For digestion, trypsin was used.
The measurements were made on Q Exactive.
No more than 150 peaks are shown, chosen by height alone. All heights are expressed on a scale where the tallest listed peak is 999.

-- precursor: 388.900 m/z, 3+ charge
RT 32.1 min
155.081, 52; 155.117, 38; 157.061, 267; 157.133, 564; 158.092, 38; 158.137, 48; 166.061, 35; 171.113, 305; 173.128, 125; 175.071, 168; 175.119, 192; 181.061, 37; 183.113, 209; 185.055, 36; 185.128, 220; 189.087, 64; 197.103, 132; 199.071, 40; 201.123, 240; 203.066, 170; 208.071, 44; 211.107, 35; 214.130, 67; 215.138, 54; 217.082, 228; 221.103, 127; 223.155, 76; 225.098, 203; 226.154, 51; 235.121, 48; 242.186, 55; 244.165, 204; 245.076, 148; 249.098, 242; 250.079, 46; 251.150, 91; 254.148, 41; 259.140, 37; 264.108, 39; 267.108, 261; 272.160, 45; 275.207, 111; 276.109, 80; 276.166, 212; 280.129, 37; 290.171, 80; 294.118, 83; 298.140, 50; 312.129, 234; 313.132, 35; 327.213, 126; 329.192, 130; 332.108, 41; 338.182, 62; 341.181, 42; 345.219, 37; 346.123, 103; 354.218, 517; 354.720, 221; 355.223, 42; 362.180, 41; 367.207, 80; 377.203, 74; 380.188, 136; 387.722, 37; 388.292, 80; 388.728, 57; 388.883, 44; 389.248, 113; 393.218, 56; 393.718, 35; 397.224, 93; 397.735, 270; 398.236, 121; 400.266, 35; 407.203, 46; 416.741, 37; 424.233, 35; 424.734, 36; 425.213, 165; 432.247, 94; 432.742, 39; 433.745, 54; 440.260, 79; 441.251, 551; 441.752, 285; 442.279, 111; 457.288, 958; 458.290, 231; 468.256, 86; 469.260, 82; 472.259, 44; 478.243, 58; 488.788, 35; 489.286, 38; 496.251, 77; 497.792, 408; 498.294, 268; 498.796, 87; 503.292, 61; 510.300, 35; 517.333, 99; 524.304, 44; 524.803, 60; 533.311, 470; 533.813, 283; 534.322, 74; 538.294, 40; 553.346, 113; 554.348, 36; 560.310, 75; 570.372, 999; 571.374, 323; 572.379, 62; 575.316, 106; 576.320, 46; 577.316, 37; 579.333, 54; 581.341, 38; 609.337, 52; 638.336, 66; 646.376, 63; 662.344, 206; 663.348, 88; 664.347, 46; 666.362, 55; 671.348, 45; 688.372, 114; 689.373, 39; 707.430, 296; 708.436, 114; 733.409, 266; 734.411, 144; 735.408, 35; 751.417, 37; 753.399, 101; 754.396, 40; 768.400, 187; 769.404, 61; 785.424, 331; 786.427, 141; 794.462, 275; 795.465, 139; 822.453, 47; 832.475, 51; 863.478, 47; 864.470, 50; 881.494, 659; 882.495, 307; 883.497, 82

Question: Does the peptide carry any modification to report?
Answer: Negative.

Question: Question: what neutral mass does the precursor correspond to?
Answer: With 1.00728 as the proton mass, (m/z − 1.00728) × 3 = 1163.678 Da.

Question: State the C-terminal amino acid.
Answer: Lysine (K)

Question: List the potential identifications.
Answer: VAISSHLGRPK, secure, 99%

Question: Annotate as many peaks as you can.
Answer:
  157.061 int SS-H2O
  157.133 int AI-CO
  158.137 int AI-CO iso1
  171.113 b2
  173.128 int IS-CO
  175.071 int SS
  183.113 int IS-H2O
  185.128 int AI
  197.103 int SH-CO
  201.123 int IS
  214.130 int GR
  223.155 int HL-CO
  225.098 int SH
  226.154 y2-H2O
  244.165 y2
  251.150 int HL
  254.148 int AIS-H2O
  272.160 int AIS
  294.118 int SSH-H2O
  312.129 int SSH
  313.132 int SSH iso1
  327.213 int LGR
  338.182 int SHL
  354.218 y6++
  354.720 y6++ iso1
  355.223 y6++ iso2
  397.735 y7++
  398.236 y7++ iso1
  400.266 y3
  425.213 int ISSH
  432.247 y8-H2O++
  440.260 y4-NH3
  441.251 y8++
  441.752 y8++ iso1
  457.288 y4
  458.290 y4 iso1
  488.788 y9-H2O++
  489.286 y9-H2O++ iso1
  497.792 y9++
  498.294 y9++ iso1
  498.796 y9++ iso2
  524.304 y10-H2O++
  524.803 y10-NH3++
  533.311 y10++
  533.813 y10++ iso1
  553.346 y5-NH3
  554.348 y5-NH3 iso1
  570.372 y5
  571.374 y5 iso1
  572.379 y5 iso2
  707.430 y6
  708.436 y6 iso1
  794.462 y7
  795.465 y7 iso1
  863.478 y8-H2O
  864.470 y8-NH3
  881.494 y8
  882.495 y8 iso1
  883.497 y8 iso2

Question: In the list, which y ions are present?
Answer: y2, y3, y4, y5, y6, y7, y8, y9 and y10.

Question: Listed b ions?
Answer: b2.